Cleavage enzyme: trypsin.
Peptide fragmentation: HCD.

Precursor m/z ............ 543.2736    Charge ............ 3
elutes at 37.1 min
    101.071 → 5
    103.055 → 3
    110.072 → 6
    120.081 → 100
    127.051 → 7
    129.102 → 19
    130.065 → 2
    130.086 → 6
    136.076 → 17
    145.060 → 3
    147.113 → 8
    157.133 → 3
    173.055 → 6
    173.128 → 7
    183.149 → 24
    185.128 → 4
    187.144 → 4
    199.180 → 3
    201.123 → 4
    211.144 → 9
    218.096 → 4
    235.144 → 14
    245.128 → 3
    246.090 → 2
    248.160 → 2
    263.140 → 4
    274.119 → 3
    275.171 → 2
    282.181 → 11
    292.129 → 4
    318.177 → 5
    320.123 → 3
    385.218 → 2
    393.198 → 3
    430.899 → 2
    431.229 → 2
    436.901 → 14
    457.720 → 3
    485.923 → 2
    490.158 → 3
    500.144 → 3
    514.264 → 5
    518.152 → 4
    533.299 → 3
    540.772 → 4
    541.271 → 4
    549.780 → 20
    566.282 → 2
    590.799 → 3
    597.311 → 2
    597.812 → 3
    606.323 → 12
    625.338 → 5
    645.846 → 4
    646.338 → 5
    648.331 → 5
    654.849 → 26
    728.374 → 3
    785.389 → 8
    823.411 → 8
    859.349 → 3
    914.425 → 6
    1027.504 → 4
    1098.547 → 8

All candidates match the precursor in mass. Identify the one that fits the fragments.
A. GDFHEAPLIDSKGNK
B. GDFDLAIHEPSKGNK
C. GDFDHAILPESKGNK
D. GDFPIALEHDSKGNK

GDFPIALEHDSKGNK, listed as D.

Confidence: 99%
Explained peaks: [(120.081, "Imm-F"), (654.849, "y12^2+"), (183.149, "PI-CO internal"), (549.780, "y10^2+"), (129.102, "y1-H2O"), (436.901, "y12^3+"), (606.323, "y11^2+"), (282.181, "PIA internal"), (211.144, "PI internal"), (785.389, "y7"), (147.113, "y1"), (1098.547, "y10"), (130.086, "y1-NH3"), (110.072, "Imm-H"), (173.055, "b2"), (914.425, "y8"), (646.338, "y12-NH3^2+"), (648.331, "y6"), (318.177, "y3"), (514.264, "y9^2+"), (645.846, "y12-H2O^2+"), (541.271, "y10-NH3^2+"), (185.128, "IA internal"), (1027.504, "y9"), (540.772, "y10-H2O^2+"), (292.129, "a3"), (533.299, "y5"), (320.123, "b3"), (245.128, "FP internal"), (393.198, "y7^2+"), (597.812, "y11-NH3^2+"), (457.720, "y8^2+"), (145.060, "a2"), (728.374, "y13^2+"), (157.133, "IA-CO internal"), (597.311, "y11-H2O^2+"), (485.923, "y13^3+")]